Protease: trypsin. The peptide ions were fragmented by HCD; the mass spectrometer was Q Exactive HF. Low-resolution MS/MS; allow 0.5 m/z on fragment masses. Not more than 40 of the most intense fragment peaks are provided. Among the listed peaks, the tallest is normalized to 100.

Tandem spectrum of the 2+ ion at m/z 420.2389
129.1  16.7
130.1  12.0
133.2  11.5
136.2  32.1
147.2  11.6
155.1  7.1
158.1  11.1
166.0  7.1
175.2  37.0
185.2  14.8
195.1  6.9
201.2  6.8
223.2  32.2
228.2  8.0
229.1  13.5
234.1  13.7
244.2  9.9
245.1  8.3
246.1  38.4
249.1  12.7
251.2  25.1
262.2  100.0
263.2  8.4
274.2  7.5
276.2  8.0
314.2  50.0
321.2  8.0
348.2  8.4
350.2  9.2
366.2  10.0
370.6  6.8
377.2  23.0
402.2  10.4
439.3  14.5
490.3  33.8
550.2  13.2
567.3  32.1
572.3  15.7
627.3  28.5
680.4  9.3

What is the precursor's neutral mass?
838.463 Da = 2 × (m/z − 1.00728).

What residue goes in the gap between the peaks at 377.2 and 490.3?
The distance between the peaks is 113.1, which fits the residue mass of leucine or isoleucine (L/I), 113.1.

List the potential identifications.
1) VLHIDSR - almost certain, 99%

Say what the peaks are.
175.2 (y1 +R); 262.2 (y2 +S); 377.2 (y3 +D); 490.3 (y4 +I); 627.3 (y5 +H); 314.2 (y5^2); 370.6 (y6^2 +L); 350.2 (b3 +VLH); 158.1 (y1-NH3); 244.2 (y2-H2O); 195.1 (b2-H2O); 185.2 (a2)

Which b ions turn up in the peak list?
b3.